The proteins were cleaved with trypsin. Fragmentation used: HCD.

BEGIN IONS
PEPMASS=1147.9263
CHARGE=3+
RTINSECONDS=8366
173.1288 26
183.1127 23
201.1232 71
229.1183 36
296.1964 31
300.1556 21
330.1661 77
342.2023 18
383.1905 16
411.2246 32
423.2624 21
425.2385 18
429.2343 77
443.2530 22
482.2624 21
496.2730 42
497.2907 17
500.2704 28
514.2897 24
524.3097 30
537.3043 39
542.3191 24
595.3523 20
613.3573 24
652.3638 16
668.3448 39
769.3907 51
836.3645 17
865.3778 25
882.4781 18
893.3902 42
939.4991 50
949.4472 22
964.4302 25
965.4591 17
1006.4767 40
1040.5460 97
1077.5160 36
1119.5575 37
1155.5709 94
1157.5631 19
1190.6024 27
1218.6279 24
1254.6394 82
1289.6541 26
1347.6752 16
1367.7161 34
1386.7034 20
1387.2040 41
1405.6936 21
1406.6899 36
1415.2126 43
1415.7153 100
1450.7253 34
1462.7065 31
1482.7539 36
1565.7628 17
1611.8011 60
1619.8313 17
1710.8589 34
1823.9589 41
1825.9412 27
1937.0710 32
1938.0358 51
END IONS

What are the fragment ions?
a2 = 173.1288; b2-H2O = 183.1127; b2 = 201.1232; int. LD = 229.1183; b3-H2O = 296.1964; int. DLA = 300.1556; int. TLD = 330.1661; int. LDL = 342.2023; int. GPVE = 383.1905; b4-H2O = 411.2246; y3 = 423.2624; b4 = 429.2343; int. TLDL = 443.2530; b5-H2O = 524.3097; y4 = 537.3043; b5 = 542.3191; b6-H2O = 595.3523; b6 = 613.3573; b7-H2O = 652.3638; y5 = 668.3448; y6 = 769.3907; y7 = 882.4781; y8 = 939.4991; y9 = 1040.5460; y10 = 1155.5709; y11 = 1254.6394; y12 = 1367.7161; y24++ = 1386.7034; y24++ iso1 = 1387.2040; b13 = 1406.6899; y25++ = 1415.2126; y25++ iso1 = 1415.7153; y26++ = 1450.7253; y13 = 1482.7539; y14 = 1611.8011; y15 = 1710.8589; y16 = 1823.9589

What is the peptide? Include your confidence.
VTLDLAGPVENC[Carbamidomethyl]HVILVEDIVDTGLTMNYLK
Posterior probability: 0.99
Next best: none in contention

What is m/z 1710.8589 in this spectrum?
The ion observed at m/z 1710.8589 is y15. It represents the last 15 residues (VEDIVDTGLTMNYLK), charge 1+.